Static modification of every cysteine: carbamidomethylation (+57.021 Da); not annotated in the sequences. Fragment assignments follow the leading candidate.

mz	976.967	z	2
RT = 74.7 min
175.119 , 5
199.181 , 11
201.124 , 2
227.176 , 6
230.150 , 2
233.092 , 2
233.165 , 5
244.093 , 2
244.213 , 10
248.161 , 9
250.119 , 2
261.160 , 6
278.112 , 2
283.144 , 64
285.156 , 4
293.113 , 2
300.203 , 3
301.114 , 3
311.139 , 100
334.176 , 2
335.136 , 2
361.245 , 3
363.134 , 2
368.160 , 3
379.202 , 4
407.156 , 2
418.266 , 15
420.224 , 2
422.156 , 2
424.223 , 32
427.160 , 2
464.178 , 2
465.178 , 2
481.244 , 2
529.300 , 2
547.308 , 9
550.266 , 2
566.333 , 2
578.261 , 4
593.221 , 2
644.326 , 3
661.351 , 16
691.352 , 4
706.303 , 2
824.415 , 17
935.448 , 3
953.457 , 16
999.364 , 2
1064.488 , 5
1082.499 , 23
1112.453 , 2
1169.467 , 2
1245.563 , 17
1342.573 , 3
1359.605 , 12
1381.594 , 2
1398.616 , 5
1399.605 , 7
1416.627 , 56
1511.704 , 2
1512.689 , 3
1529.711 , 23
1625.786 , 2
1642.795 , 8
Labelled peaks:
* 248.161 = y2 +TK
* 361.245 = y3 +L
* 418.266 = y4 +G
* 547.308 = y5 +E
* 661.351 = y6 +N
* 824.415 = y7 +Y
* 953.457 = y8 +E
* 1082.499 = y9 +E
* 1245.563 = y10 +Y
* 1359.605 = y11 +N
* 1416.627 = y12 +G
* 1529.711 = y13 +L
* 1642.795 = y14 +L
* 311.139 = b2 +YF
* 424.223 = b3 +L
* 230.150 = y2-H2O
* 529.300 = y5-H2O
* 644.326 = y6-NH3
* 935.448 = y8-H2O
* 1064.488 = y9-H2O
* 1342.573 = y11-NH3
* 1398.616 = y12-H2O
* 1399.605 = y12-NH3
* 1511.704 = y13-H2O
* 1512.689 = y13-NH3
* 283.144 = a2
* 199.181 = internal-LL-CO
* 227.176 = internal-LL
* 233.165 = internal-FL-CO
* 244.093 = internal-NE
* 250.119 = internal-NY-CO
* 261.160 = internal-FL
* 278.112 = internal-NY
* 285.156 = internal-LGN
* 293.113 = internal-YE
* 301.114 = internal-NEG
* 335.136 = internal-GNY
* 407.156 = internal-NYE
* 422.156 = internal-YEE
* 464.178 = internal-GNYE
Top candidate: YFLLGNYEEYNEGLTK, 99%
Modified residues: none
Theoretical neutral mass: 1951.9204 Da
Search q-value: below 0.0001
Source protein: Uncharacterized protein (EHI_023330, C4LUP4)
Taxon: Entamoeba histolytica
Observed mass: 1951.919 Da

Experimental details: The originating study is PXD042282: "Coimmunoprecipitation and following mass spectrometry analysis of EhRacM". The biological material was derived from Entamoeba histolytica HM-1:IMSS. Recorded for this sample: strain: HM-1:IMSS; material: trophozoites; genotype: empty vector (pEhEx-HA mock); treatment: DSP crosslinking; medium: BIS medium; extract: anti-HA co-immunoprecipitation eluate. Proteolytic enzyme: trypsin. Instrument = Orbitrap Fusion Lumos.